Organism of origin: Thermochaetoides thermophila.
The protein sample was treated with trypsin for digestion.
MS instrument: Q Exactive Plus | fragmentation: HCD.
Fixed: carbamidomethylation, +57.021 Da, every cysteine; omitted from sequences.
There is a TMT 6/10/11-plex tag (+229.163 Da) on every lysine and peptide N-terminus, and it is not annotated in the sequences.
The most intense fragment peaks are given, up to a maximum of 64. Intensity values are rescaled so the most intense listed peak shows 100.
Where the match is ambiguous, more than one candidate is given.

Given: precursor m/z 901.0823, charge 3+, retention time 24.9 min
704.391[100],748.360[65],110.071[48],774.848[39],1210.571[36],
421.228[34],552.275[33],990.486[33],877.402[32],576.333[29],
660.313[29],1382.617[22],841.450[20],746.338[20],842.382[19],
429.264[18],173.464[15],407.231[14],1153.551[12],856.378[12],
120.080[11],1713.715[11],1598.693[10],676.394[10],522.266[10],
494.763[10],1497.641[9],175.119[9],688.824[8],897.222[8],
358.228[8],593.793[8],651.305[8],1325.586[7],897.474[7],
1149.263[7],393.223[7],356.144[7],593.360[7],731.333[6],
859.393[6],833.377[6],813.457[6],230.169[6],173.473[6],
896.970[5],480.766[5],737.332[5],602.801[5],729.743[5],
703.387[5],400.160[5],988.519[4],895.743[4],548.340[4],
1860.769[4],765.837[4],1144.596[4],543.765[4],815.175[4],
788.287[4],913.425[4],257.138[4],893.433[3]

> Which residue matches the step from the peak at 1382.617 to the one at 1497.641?
The spacing comes out at 115.024. That corresponds to aspartate (D), residue mass 115.027.

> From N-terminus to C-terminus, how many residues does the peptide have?
A total of 21 residues.

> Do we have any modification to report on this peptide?
No, nothing to report.

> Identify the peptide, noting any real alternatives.
QAFQHFDTDGDGYIEPEEFAR - confident, 99%

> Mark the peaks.
110.071 is imm H, 120.080 is imm F, 175.119 is y1, 230.169 is tag ion, 356.144 is internal-EPE, 358.228 is b1, 393.223 is y3, 400.160 is internal-HFD, 421.228 is b5^2, 429.264 is b2, 494.763 is b6^2, 522.266 is y4, 543.765 is b7-17^2, 548.340 is a3, 552.275 is b7^2, 576.333 is b3, 593.793 is b8-18^2, 602.801 is b8^2, 651.305 is y5, 660.313 is b9^2, 676.394 is a4, 688.824 is b10^2, 704.391 is b4, 731.333 is y6-17, 737.332 is b11-18^2, 746.338 is b11^2, 748.360 is y6, 765.837 is b12-18^2, 774.848 is b12^2, 813.457 is a5, 841.450 is b5, 856.378 is b13^2, 859.393 is y7-18, 877.402 is y7, 988.519 is b6, 990.486 is y8, 1153.551 is y9, 1210.571 is y10, 1325.586 is y11, 1382.617 is y12, 1497.641 is y13, 1598.693 is y14, 1713.715 is y15

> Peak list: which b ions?
b1, b2, b3, b4, b5, b6, b7, b8, b9, b10, b11, b12 and b13.

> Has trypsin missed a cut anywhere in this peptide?
Zero missed sites.

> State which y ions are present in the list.
y1, y3, y4, y5, y6, y7, y8, y9, y10, y11, y12, y13, y14 and y15.